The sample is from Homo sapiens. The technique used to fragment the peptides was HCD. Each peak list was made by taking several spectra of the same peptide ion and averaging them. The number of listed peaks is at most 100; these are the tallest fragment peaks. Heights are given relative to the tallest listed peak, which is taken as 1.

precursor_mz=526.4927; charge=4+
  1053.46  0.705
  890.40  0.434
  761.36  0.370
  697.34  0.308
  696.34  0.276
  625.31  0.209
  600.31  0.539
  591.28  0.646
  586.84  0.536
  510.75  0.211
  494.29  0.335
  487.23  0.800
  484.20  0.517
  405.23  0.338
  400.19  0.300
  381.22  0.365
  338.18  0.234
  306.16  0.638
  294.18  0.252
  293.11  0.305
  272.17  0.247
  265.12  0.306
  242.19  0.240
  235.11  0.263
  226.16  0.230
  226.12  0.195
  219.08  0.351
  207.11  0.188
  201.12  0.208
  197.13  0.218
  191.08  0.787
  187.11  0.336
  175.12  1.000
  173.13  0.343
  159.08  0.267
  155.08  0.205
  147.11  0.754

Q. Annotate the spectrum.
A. {"y1": 147.11, "b2-CH4SO": 155.08, "a2": 191.08, "b2": 219.08, "y2": 294.18, "y3": 381.22, "b5-CH4SO": 484.20, "y9(2+)": 591.28, "y11-NH3(2+)": 696.34, "y6": 761.36, "y7": 890.40, "y8": 1053.46}

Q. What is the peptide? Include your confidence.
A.
1. M[+15.9949]AVDDFNLKYENEHSFK, almost certain

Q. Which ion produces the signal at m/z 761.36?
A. The ion y6 accounts for m/z 761.36: the last 6 residues (NEHSFK), charge 1+.

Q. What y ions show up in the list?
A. y1, y2, y3, y6, y7, y8 and y9.

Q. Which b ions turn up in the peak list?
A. b2.